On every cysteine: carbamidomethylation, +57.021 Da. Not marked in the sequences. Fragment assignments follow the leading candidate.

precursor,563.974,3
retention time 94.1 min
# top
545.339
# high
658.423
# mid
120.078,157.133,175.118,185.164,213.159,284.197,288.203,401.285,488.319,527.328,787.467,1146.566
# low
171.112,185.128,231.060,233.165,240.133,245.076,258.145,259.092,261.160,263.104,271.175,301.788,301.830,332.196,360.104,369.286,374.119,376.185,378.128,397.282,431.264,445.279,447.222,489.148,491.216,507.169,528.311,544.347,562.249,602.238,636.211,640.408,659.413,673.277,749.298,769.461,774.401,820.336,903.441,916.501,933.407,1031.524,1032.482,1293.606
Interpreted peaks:
175.118 → y_1 +R
288.203 → y_2 +L
401.285 → y_3 +L
488.319 → y_4 +S
545.339 → y_5 +G
658.423 → y_6 +I
787.467 → y_7 +E
916.501 → y_8 +E
1031.524 → y_9 +D
1146.566 → y_10 +D
213.159 → b_2 +LV
284.197 → b_3 +A
397.282 → b_4 +L
544.347 → b_5 +F
774.401 → b_7 +DD
903.441 → b_8 +E
1032.482 → b_9 +E
271.175 → y_2-NH3
527.328 → y_5-H2O
528.311 → y_5-NH3
640.408 → y_6-H2O
769.461 → y_7-H2O
185.164 → a_2
369.286 → a_4
157.133 → internal-AL-CO
171.112 → internal-VA
185.128 → internal-AL
231.060 → internal-DD
233.165 → internal-LF-CO
240.133 → internal-IGS-H2O
245.076 → internal-DE
258.145 → internal-IGS
259.092 → internal-EE
261.160 → internal-LF
263.104 → internal-FD
332.196 → internal-ALF
360.104 → internal-DDE
374.119 → internal-DEE
376.185 → internal-LFD
378.128 → internal-FDD
431.264 → internal-VALF
447.222 → internal-ALFD
489.148 → internal-DDEE
491.216 → internal-LFDD
507.169 → internal-FDDE
120.078 → Imm-F
Assignment: LVALFDDEEIGSLLR
Est. probability: 99%
Chemical formula: C76H124N18O25
Calculated mass: 1688.8985 Da
Bond coverage: 13 of 14
Species: Sordaria macrospora
Neutral mass: 1688.900 Da
Order not shown by the fragments: L1-V2

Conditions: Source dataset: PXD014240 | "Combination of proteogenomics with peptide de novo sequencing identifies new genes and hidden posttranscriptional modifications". Sample species: Sordaria macrospora. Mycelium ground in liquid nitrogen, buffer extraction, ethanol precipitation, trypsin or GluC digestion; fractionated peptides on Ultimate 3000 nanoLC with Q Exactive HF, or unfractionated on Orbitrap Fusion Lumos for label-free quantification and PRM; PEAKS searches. Recorded for this sample: strain: R19027 (wild type); genotype: wild type; genome: PRJNA391581; material: mycelium; time: 7 days; medium: BMM liquid medium; method: trypsin digestion, pH 8. Enzyme: trypsin.